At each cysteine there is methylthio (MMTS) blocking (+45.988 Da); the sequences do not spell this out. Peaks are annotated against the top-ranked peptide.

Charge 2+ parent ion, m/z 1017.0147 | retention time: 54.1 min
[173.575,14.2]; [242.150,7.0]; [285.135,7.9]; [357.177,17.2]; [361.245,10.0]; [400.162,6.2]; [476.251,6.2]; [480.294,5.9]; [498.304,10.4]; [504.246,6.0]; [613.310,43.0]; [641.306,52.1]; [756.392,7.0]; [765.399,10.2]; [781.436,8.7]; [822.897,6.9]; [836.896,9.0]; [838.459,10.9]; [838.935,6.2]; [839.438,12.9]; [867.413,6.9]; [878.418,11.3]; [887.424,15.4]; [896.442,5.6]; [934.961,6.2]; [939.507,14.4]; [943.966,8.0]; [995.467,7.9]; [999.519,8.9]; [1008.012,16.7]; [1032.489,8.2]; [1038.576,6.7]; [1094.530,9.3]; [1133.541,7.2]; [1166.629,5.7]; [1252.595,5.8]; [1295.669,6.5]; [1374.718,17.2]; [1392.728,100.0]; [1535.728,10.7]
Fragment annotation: {"361.25": "y3+ +TLK", "498.30": "y4+ +H", "781.44": "y6+ +PW", "838.46": "y7+ +G", "939.51": "y8+ +T", "1038.58": "y9+ +V", "1166.63": "y10+ +Q", "1295.67": "y11+ +E", "1392.73": "y12+ +P", "765.40": "y13++ +H", "838.94": "y14++ +F", "896.44": "y15++ +D", "242.15": "b2+ +LQ", "357.18": "b3+ +D", "504.25": "b4+ +F", "641.31": "b5+ +H", "995.47": "b8+ +PEQ", "1094.53": "b9+ +V", "1252.60": "b11+ +TG", "1535.73": "b13+ +PW", "836.90": "b14++ +H", "887.42": "b15++ +T", "943.97": "b16++ +L", "480.29": "y4-H2O+", "1374.72": "y12-H2O+", "756.39": "y13-H2O++", "878.42": "b15-H2O++", "934.96": "b16-H2O++", "476.25": "a4+", "613.31": "a5+", "1008.01": "parent-H2O++", "285.14": "internal FH", "400.16": "internal DFH"}
Rank 1: LQDFHPEQVTGPWHTLK (prob. 99%)
Modified residues: none
Formula: C94H137N25O26
Monoisotopic mass: 2032.0167 Da
Error: -0.9 ppm
Share of listed intensity explained: 88%
Bonds covered: 14 of 16
Protein: Lipocalin 11 (Lcn11, A2BHR2)
Protein positions: 25-41
Taxon: Mus musculus
Neutral mass: 2032.015 Da
Specificity: one end was not made by the enzyme
Order not shown by the fragments: L1-Q2, P12-W13

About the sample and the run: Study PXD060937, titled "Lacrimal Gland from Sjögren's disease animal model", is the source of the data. Species sampled: Mus musculus. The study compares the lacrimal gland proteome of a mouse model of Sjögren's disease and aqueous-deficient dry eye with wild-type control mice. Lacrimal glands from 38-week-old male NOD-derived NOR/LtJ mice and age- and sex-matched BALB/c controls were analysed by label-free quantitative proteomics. Experimental condition: material: lacrimal gland; strain: NOR/LtJ (NOD-derived); health: Sjögren's disease model (dry eye); time: 38 weeks of age; extract: urea lysate, S-Trap tryptic digest. Digestion protease: trypsin. The fragmentation method was HCD, and the measurements were made on Orbitrap Fusion ETD.